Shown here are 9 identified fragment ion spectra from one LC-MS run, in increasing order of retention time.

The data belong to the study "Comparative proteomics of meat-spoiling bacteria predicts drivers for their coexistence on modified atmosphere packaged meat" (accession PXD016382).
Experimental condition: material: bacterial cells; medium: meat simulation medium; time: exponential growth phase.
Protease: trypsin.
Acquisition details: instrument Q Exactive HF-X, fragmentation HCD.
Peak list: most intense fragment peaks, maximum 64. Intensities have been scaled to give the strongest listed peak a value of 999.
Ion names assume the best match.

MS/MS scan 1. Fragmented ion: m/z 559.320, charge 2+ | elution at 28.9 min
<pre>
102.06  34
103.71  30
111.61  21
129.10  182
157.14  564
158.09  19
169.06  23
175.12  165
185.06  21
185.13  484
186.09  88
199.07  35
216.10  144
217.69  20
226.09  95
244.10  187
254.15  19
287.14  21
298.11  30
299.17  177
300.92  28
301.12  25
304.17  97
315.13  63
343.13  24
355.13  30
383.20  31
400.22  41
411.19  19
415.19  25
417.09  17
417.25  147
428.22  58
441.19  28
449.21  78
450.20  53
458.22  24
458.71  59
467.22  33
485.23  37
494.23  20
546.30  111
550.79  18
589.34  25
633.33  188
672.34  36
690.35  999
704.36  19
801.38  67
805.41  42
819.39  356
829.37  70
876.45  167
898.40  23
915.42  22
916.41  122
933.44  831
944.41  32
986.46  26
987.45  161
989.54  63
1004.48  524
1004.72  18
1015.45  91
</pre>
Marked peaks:
m/z 175.12: y1 +R
m/z 589.34: y5
m/z 704.36: y6 +D
m/z 805.41: y7 +T
m/z 876.45: y8 +A
m/z 989.54: y9 +I
m/z 158.09: y1-NH3
m/z 102.06: imm. E
Top hit: KIATDAEITR [90%]
Molecular formula: C47H84N14O17; Theoretical neutral mass: 1116.6139 Da; Share of listed intensity explained: 7%; Backbone bonds with an ion: 6 of 9; Protein match: DNA polymerase III PolC-type (polC, A0A9Q3SYX5); Species: Leuconostoc gasicomitatum; Precursor neutral mass: 1116.625 Da; Order not fixed by the main ion series: A6-T9
Probable co-eluting peptide: IANEGSEIER (2+), giving b2 185.13, b3 299.17, y2 304.17, y3 417.25, b4 428.22, y4 546.30, y5 633.33, y6 690.35, y7 819.39, y8 933.44, y9 1004.48

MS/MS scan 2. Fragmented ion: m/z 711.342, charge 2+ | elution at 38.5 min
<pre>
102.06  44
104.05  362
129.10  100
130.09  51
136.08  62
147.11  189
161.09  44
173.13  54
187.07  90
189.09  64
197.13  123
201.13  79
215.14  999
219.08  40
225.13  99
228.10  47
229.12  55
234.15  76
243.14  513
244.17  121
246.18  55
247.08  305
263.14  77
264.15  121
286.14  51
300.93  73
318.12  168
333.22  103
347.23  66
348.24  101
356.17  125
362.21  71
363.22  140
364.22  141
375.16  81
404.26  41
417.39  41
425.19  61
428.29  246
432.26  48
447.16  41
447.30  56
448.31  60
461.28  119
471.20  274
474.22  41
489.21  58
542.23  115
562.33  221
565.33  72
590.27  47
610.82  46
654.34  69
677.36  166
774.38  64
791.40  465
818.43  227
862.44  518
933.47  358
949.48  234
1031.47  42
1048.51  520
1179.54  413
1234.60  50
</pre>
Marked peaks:
m/z 147.11: y1 +K
m/z 246.18: y2 +V
m/z 333.22: y3 +S
m/z 404.26: y4 +A
m/z 461.28: y5 +G
m/z 562.33: y6 +T
m/z 677.36: y7 +D
m/z 791.40: y8 +N
m/z 862.44: y9 +A
m/z 933.47: y10 +A
m/z 1048.51: y11 +D
m/z 1179.54: y12 +M
m/z 590.27: y12 2+
m/z 243.14: b2 +EI
m/z 489.21: b4 +MD
m/z 129.10: y1-H2O
m/z 130.09: y1-NH3
m/z 774.38: y8-NH3
m/z 1031.47: y11-NH3
m/z 225.13: b2-H2O
m/z 356.17: b3-H2O
m/z 471.20: b4-H2O
m/z 542.23: b5-H2O
m/z 102.06: a1
m/z 215.14: a2
m/z 187.07: internal DA
m/z 219.08: internal MD-CO
m/z 247.08: internal MD
m/z 318.12: internal MDA
m/z 104.05: imm. M
Top hit: EIMDAANDTGASVK [99%]
Molecular formula: C57H96N16O24S; Theoretical neutral mass: 1420.6504 Da; Share of listed intensity explained: 69%; Backbone bonds with an ion: 12 of 13; Protein match: Small ribosomal subunit protein uS7 (rpsG, A0AB35G099); Species: Leuconostoc gelidum; Precursor neutral mass: 1420.669 Da; Order not fixed by the main ion series: E1-I2
Probable co-eluting peptide: STGEVMGSDTTLPK (2+), giving b2 189.09, y2 244.17, b4 375.16, b5 474.22, y8 818.43, y9 949.48

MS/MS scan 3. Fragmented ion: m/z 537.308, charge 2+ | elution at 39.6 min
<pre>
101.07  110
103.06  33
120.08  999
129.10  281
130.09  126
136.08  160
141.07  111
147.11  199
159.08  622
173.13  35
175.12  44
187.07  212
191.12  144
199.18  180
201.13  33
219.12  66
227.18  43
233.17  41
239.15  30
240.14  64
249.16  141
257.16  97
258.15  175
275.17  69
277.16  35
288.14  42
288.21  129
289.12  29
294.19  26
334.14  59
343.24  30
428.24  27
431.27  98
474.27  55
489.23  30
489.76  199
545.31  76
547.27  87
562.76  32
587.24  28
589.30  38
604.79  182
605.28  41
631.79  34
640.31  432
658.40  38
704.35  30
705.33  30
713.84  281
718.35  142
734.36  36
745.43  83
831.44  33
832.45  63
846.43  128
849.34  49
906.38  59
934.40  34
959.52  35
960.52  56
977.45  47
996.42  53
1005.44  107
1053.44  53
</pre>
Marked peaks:
m/z 175.12: y1 +R
m/z 288.21: y2 +I
m/z 474.27: y4 +AD
m/z 545.31: y5 +A
m/z 658.40: y6 +I
m/z 745.43: y7 +S
m/z 960.52: y9 +SQ
m/z 201.13: b2 +IS
m/z 428.24: y8-H2O 2+
m/z 173.13: a2
m/z 101.07: imm. Q
Top hit: ISQSIAADIR [90%]
Molecular formula: C45H80N14O16; Theoretical neutral mass: 1072.5877 Da; Share of listed intensity explained: 10%; Backbone bonds with an ion: 8 of 9; Precursor neutral mass: 1072.601 Da; Order not fixed by the main ion series: A7-D8

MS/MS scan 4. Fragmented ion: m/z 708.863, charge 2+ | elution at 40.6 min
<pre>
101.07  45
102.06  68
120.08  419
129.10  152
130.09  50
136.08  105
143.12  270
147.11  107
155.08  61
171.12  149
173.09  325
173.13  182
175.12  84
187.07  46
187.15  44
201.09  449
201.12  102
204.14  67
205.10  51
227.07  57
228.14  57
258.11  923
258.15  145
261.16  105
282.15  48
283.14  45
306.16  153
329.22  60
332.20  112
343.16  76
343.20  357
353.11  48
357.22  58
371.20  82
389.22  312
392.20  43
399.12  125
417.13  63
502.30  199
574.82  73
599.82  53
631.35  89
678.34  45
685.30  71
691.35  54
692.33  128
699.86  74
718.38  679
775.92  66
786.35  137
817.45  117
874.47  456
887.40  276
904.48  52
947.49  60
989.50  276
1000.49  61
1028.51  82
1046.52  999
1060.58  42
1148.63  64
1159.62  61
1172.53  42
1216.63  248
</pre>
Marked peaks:
m/z 147.11: y1 +K
m/z 332.20: y3 +GQ
m/z 389.22: y4 +G
m/z 502.30: y5 +L
m/z 631.35: y6 +E
m/z 718.38: y7 +S
m/z 817.45: y8 +V
m/z 874.47: y9 +G
m/z 989.50: y10 +D
m/z 1046.52: y11 +G
m/z 1159.62: y12 +L
m/z 1216.63: y13 +G
m/z 201.09: b2 +AE
m/z 258.11: b3 +G
m/z 371.20: b4 +L
m/z 129.10: y1-H2O
m/z 130.09: y1-NH3
m/z 258.15: y2-NH3
m/z 1028.51: y11-H2O
m/z 599.82: y13-H2O 2+
m/z 173.09: a2
m/z 343.20: a4
m/z 699.86: precursor-H2O 2+
m/z 143.12: internal GL-CO
m/z 171.12: internal GL
m/z 187.07: internal EG
m/z 228.14: internal GLG
m/z 343.16: internal GLGD
m/z 101.07: imm. Q
m/z 102.06: imm. E
Top hit: AEGLGDGVSELGGQK [99%]
Molecular formula: C58H97N17O24; Theoretical neutral mass: 1415.6892 Da; Share of listed intensity explained: 70%; Backbone bonds with an ion: 12 of 14; Precursor neutral mass: 1415.711 Da; Order not fixed by the main ion series: A1-E2, G13-Q14
Probable co-eluting peptide: EDGDITTTYDMR (2+), giving y1 175.12, y2 306.16, b4 417.13, y5 685.30, y6 786.35, y7 887.40, y8 1000.49

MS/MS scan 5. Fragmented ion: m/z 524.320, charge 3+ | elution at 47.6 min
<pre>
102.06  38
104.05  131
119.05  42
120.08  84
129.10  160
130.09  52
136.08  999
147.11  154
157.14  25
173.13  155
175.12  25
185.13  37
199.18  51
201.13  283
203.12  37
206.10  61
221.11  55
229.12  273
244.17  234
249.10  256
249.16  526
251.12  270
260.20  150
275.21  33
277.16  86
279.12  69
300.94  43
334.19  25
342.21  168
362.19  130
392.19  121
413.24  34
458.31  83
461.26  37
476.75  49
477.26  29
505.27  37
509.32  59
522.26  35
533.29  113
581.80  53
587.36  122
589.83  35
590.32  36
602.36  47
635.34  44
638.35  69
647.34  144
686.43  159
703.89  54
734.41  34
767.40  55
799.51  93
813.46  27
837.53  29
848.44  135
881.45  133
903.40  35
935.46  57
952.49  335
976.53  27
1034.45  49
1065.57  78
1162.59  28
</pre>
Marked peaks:
m/z 147.11: y1 +K
m/z 244.17: y2 +P
m/z 522.26: y4 +YD
m/z 635.34: y5 +I
m/z 734.41: y6 +V
m/z 837.53: b8
m/z 129.10: y1-H2O
m/z 130.09: y1-NH3
m/z 136.08: imm. Y
Top hit: LNKPVTLAVIYDPK [90%]
Molecular formula: C74H123N17O20; Theoretical neutral mass: 1569.9130 Da; Share of listed intensity explained: 24%; Backbone bonds with an ion: 5 of 13; Precursor neutral mass: 1569.938 Da; Order not fixed by the main ion series: L1-A8, Y11-D12
Probable co-eluting peptide: YLDLIANEESFKK (3+), giving y2 275.21, b2 277.16, b3 392.19, b4 505.27, y4 509.32, y6 767.40, y7 881.45, y8 952.49, y9 1065.57

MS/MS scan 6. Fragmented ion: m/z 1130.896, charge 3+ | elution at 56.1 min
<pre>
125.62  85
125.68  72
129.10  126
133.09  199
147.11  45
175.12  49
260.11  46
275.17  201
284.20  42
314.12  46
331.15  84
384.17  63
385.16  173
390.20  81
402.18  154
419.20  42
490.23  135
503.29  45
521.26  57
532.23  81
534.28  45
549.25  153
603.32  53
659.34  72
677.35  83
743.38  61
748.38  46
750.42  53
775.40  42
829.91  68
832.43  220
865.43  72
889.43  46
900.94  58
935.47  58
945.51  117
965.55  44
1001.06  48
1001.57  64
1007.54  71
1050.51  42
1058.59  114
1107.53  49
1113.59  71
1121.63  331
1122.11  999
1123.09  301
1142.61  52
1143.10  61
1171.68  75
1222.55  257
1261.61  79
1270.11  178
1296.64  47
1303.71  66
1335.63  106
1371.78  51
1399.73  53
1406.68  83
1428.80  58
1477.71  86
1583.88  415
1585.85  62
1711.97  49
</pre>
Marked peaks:
m/z 175.12: y1 +R
m/z 1222.55: y11
m/z 1335.63: y12 +L
m/z 1406.68: y13 +A
m/z 1477.71: y14 +A
m/z 1296.64: b12
m/z 748.38: b14 2+ +AQ
m/z 829.91: b15 2+ +Y
m/z 865.43: b16 2+ +A
m/z 900.94: b17 2+ +A
Top hit: LLDHM(ox)TSNPTAVAQYAAIAALNGNQSSVETMR [90%]
Molecular formula: C142H232N42O50S2; Theoretical neutral mass: 3389.6344 Da; Share of listed intensity explained: 12%; Backbone bonds with an ion: 10 of 31; Protein match: Aminotransferase (KII88_07490, A0AB35G087); Species: Leuconostoc gelidum; Precursor neutral mass: 3389.666 Da; Order not fixed by the main ion series: L1-V12, A13-Q14, N22-M31
Probable co-eluting peptide: QMAAFKPDTVILLGGGSALDAGK (2+), giving y1 147.11, b2 260.11, y3 275.17, b3 331.15, y4 390.20, b4 402.18, y5 503.29, b5 549.25, b6 677.35, y9 775.40, y10 832.43, b8 889.43, y11 945.51, y12 1058.59, y13 1171.68, b13 1428.80, y17 1583.88, y18 1711.97

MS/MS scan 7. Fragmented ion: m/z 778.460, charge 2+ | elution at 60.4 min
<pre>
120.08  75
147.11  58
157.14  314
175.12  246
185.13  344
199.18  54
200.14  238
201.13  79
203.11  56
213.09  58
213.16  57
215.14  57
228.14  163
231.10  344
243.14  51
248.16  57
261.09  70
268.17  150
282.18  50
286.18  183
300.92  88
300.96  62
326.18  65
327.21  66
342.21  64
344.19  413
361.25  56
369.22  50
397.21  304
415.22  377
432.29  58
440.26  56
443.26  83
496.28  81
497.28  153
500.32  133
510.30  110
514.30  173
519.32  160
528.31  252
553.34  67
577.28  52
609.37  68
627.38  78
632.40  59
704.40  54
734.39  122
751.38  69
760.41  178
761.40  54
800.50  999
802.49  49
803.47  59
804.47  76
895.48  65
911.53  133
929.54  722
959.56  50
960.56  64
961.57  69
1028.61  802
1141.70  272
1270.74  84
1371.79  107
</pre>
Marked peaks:
m/z 147.11: y1 +K
m/z 248.16: y2 +T
m/z 361.25: y3 +L
m/z 432.29: y4 +A
m/z 519.32: y5 +S
m/z 632.40: y6 +I
m/z 800.50: y8 +PA
m/z 929.54: y9 +E
m/z 1028.61: y10 +V
m/z 1141.70: y11 +L
m/z 1270.74: y12 +E
m/z 1371.79: y13 +T
m/z 185.13: b2 +AI
m/z 286.18: b3 +T
m/z 415.22: b4 +E
m/z 528.31: b5 +L
m/z 627.38: b6 +V
m/z 911.53: y9-H2O
m/z 268.17: b3-H2O
m/z 397.21: b4-H2O
m/z 510.30: b5-H2O
m/z 609.37: b6-H2O
m/z 157.14: a2
m/z 500.32: a5
m/z 201.13: internal IS
m/z 203.11: internal TE-CO
m/z 213.09: internal TE-H2O
m/z 213.16: internal LV
m/z 215.14: internal IT
m/z 231.10: internal TE
m/z 243.14: internal EL
m/z 282.18: internal PAI
m/z 326.18: internal VEP
m/z 342.21: internal ELV
m/z 344.19: internal ITE
m/z 369.22: internal PAIS
m/z 440.26: internal PAISA
m/z 553.34: internal PAISAL
Top hit: AITELVEPAISALTK [99%]
Molecular formula: C70H122N16O23; Theoretical neutral mass: 1554.8869 Da; Share of listed intensity explained: 74%; Backbone bonds with an ion: 12 of 14; Protein match: Phosphoribosylamine--glycine ligase (purD, A0A9Q3SZA5); Species: Leuconostoc gasicomitatum; Precursor neutral mass: 1554.905 Da; Order not fixed by the main ion series: A1-I2, P8-A9

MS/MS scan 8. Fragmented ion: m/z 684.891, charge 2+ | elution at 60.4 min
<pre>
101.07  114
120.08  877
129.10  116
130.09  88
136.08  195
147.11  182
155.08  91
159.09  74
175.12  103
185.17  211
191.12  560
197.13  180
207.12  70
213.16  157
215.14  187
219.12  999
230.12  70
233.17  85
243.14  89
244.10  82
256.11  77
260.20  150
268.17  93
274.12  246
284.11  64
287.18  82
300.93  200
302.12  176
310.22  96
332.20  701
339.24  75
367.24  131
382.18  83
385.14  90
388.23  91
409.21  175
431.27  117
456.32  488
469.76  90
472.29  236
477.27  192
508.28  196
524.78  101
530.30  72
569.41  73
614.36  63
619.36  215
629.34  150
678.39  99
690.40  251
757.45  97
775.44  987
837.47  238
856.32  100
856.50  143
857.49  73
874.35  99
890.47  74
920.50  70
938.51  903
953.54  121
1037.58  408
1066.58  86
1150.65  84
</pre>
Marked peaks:
m/z 147.11: y1 +K
m/z 409.21: y3 +FD
m/z 508.28: y4 +V
m/z 678.39: y6 +GI
m/z 775.44: y7 +P
m/z 388.23: y7 2+
m/z 938.51: y8 +Y
m/z 469.76: y8 2+
m/z 1037.58: y9 +V
m/z 219.12: b2 +AF
m/z 332.20: b3 +I
m/z 431.27: b4 +V
m/z 129.10: y1-H2O
m/z 130.09: y1-NH3
m/z 920.50: y8-H2O
m/z 191.12: a2
m/z 155.08: internal PG
m/z 185.17: internal IV-CO
m/z 213.16: internal IV
m/z 268.17: internal PGI
m/z 367.24: internal PGIV
m/z 629.34: internal PGIVFD
m/z 120.08: imm. F
m/z 136.08: imm. Y
Top hit: AFIVYPGIVFDK [99%]
Molecular formula: C69H101N13O16; Theoretical neutral mass: 1367.7489 Da; Share of listed intensity explained: 60%; Backbone bonds with an ion: 8 of 11; Precursor neutral mass: 1367.767 Da; Order not fixed by the main ion series: A1-F2, G7-I8, F10-D11

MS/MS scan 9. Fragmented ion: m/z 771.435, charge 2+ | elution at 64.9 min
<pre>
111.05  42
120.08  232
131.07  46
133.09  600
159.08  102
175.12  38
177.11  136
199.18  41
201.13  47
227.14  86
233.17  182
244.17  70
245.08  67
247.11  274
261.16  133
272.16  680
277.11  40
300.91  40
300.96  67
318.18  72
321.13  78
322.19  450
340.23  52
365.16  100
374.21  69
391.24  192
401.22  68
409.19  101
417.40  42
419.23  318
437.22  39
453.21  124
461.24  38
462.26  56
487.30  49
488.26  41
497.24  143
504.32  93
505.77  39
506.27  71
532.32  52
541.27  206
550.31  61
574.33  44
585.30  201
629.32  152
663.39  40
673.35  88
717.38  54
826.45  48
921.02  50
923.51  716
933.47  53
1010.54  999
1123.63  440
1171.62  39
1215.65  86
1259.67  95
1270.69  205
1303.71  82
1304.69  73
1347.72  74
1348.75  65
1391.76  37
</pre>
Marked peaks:
m/z 175.12: y1 +R
m/z 322.19: y2 +F
m/z 437.22: y3 +D
m/z 550.31: y4 +I
m/z 663.39: y5 +I
m/z 826.45: y6 +Y
m/z 923.51: y7 +P
m/z 462.26: y7 2+
m/z 1010.54: y8 +S
m/z 505.77: y8 2+
m/z 1123.63: y9 +I
m/z 1270.69: y10 +F
m/z 159.08: b2 +TG
m/z 272.16: b3 +L
m/z 419.23: b4 +F
m/z 532.32: b5 +I
m/z 401.22: b4-H2O
m/z 244.17: a3
m/z 391.24: a4
m/z 504.32: a5
m/z 201.13: internal IS
m/z 233.17: internal LF-CO
m/z 261.16: internal LF
m/z 318.18: internal GLF
m/z 374.21: internal PYI
m/z 461.24: internal ISPY
m/z 487.30: internal PYII
m/z 120.08: imm. F
Top hit: TGLFISPYIIDFR [99%]
Molecular formula: C75H112N16O19; Theoretical neutral mass: 1540.8290 Da; Share of listed intensity explained: 61%; Backbone bonds with an ion: 11 of 12; Protein match: Bifunctional folylpolyglutamate synthase/dihydrofolate synthase (C122C_0962, A0A9Q3SZ02); Species: Leuconostoc gasicomitatum; Precursor neutral mass: 1540.855 Da; Order not fixed by the main ion series: T1-G2